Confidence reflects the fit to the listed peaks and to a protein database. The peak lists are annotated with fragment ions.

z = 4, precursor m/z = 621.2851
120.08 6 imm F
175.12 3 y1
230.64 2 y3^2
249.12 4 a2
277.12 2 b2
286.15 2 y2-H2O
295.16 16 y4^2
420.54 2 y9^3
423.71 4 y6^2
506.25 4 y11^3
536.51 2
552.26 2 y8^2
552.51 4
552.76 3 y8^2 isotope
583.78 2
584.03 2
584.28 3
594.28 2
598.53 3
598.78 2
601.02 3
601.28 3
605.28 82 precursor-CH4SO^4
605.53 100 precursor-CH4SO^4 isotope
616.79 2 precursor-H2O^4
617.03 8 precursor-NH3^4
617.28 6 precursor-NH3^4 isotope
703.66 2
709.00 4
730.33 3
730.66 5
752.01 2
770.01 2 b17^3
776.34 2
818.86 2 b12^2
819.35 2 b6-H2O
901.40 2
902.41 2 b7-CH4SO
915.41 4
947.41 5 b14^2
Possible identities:
1. FEQERM[+15.9949]EQERQEQEERER (prob. 0.90)
Modified residues: oxidation on M6
Molecular formula: C98H156N34O40S
Theoretical neutral mass: 2481.0939 Da
Precursor mass error: +7.0 ppm
Intensity explained: 84%
Bond coverage: 8 of 17
From protein: Drebrin (DBN1, Q16643)
Protein's organism: Homo sapiens
Order not shown by the fragments: F1-E2, Q3-E7, Q8-E9, Q11-E12, Q13-E14, R16-E17

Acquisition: Organism of origin: Homo sapiens. The protein sample was treated with trypsin for digestion. Frag. method: HCD.